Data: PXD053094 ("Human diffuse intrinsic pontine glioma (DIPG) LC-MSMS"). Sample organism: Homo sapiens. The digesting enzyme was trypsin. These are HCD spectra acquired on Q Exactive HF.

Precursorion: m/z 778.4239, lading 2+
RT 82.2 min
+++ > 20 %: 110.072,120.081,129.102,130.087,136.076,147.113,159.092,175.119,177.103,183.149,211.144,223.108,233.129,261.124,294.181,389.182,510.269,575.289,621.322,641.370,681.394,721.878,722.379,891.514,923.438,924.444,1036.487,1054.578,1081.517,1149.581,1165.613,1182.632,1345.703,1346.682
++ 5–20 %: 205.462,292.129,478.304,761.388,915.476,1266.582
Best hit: LPYQYLHYALFK 99%
Modifications: none
Elemental formula: C79H110N16O17
Calculated mass: 1554.8235 Da
Precursor mass error: +6.3 ppm
Share of listed intensity explained: 76%
Bond coverage: 10 of 11
Protein: Endoplasmic reticulum protein SC65 (P3H4, Q92791)
Taxon: Homo sapiens
Precursor neutral mass: 1554.833 Da
Residues whose order the peaks leave open: L6-H7
Peak annotations:
- 110.072: imm(H)
- 120.081: imm(F)
- 129.102: y1-H2O
- 130.087: y1-NH3
- 136.076: imm(Y)
- 147.113: y1
- 183.149: a2
- 211.144: b2
- 233.129: int. PY-CO
- 261.124: int. PY
- 292.129: int. YQ
- 294.181: y2
- 389.182: int. PYQ
- 478.304: y4
- 575.289: b9++
- 641.370: y5
- 721.878: y11++
- 722.379: y11++ 13C
- 761.388: b6-NH3
- 891.514: y7
- 915.476: b7
- 1054.578: y8
- 1149.581: b9
- 1165.613: y9-NH3
- 1182.632: y9
- 1345.703: y10